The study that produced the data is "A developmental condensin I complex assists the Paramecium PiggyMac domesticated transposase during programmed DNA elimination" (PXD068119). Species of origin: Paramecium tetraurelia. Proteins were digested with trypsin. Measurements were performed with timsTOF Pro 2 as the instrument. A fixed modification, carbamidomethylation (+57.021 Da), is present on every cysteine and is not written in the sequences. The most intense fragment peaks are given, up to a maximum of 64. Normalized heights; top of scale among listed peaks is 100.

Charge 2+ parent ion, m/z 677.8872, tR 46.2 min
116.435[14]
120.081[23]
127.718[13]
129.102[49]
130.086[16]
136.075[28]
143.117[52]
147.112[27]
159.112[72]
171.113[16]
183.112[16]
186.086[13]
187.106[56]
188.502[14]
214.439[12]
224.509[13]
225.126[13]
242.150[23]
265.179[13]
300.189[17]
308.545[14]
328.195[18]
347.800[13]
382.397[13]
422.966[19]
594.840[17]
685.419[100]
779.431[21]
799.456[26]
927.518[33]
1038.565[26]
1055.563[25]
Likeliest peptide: SVIQQNPQSLLK 99%
Mods: none | Theoretical neutral mass: 1353.7616 Da | Share of listed intensity explained: 54% | Bond coverage: 6 of 11 | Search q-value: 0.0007
Ion assignments: y1-H2O+ at 129.102 | y1-NH3+ at 130.086 | y1+ at 147.112 | a2+ at 159.112 | b2+ at 187.106 | IQ internal at 242.150 | b3+ at 300.189 | y6+ at 685.419 | y7+ at 799.456 | y8+ at 927.518 | y9+ at 1055.563